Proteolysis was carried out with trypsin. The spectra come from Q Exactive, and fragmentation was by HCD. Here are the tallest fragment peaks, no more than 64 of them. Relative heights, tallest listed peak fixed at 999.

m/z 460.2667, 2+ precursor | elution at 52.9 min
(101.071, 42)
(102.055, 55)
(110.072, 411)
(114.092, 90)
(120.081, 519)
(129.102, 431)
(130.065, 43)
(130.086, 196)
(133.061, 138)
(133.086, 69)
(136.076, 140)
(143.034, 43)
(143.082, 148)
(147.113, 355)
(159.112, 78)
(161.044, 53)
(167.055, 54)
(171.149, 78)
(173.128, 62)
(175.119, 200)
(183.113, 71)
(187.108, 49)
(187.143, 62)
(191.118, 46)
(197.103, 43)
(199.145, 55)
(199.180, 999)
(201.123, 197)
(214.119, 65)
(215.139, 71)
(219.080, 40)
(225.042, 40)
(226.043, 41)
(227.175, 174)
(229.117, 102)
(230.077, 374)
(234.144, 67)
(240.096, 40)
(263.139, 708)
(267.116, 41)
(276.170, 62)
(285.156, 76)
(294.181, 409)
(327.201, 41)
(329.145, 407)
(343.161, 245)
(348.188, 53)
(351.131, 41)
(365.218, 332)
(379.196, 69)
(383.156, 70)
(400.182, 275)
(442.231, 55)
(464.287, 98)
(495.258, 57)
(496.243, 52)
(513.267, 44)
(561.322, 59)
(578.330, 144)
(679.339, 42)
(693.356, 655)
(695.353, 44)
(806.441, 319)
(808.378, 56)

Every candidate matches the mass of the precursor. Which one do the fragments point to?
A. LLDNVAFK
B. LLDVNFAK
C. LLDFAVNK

Select A (LLDNVAFK). Matching b and y ions: 8 for A, 6 for B and 5 for C.

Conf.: 0.99
Fragment ions: 199.180 a2+, 693.356 y6+, 120.081 F immonium, 129.102 y1-H2O+, 294.181 y2+, 329.145 internal-DNV, 230.077 internal-DN, 147.113 y1+, 365.218 y3+, 806.441 y7+, 400.182 internal-DNVA, 343.161 internal-LDN, 201.123 internal-LD-CO, 130.086 y1-NH3+, 227.175 b2+, 578.330 y5+, 229.117 internal-LD, 464.287 y4+, 285.156 internal-NVA, 214.119 internal-NV, 276.170 y2-H2O+, 442.231 internal-LDNV, 348.188 y3-NH3+